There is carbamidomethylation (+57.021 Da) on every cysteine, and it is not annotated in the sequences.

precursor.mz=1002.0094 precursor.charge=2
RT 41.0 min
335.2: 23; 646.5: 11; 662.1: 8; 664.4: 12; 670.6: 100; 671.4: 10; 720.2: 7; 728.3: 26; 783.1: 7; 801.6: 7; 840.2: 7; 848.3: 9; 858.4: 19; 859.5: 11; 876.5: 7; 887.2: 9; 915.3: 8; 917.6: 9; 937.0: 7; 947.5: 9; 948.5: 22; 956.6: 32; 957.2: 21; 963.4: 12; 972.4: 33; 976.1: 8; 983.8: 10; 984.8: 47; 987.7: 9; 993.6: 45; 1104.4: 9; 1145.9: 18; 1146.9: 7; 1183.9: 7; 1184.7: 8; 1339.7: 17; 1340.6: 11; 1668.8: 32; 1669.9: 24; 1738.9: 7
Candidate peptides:
* YKQEDIVLRGHSIECR - confident, 99%
Calculated monoisotopic mass: 2002.0054 Da
Backbone bonds with an ion: 6 of 15
Neutral mass: 2002.004 Da
Stretches of unproven order: Y1-E4, D5-V7, L8-R9, H11-E14
Peaks accounted for:
335.2 → y2
801.6 → y6
858.4 → y7
728.3 → y12²⁺
876.5 → b7
1145.9 → b9
1668.8 → b14
915.3 → b15²⁺
840.2 → y7-H2O
1184.7 → b10-H2O
646.5 → b5-H2O or y5-H2O
664.4 → y5 or b5
670.6 → y11²⁺ or b11²⁺
1339.7 → y11 or b11
1146.9 → b9 iso1
1669.9 → b14 iso1

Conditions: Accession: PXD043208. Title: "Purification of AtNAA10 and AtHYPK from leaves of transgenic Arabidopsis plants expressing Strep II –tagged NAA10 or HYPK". The sample was prepared from Arabidopsis thaliana. Proteolysis was carried out with trypsin. Recorded with CID fragmentation (instrument: Q Exactive HF). Expect fragment mass errors of up to 0.5 m/z.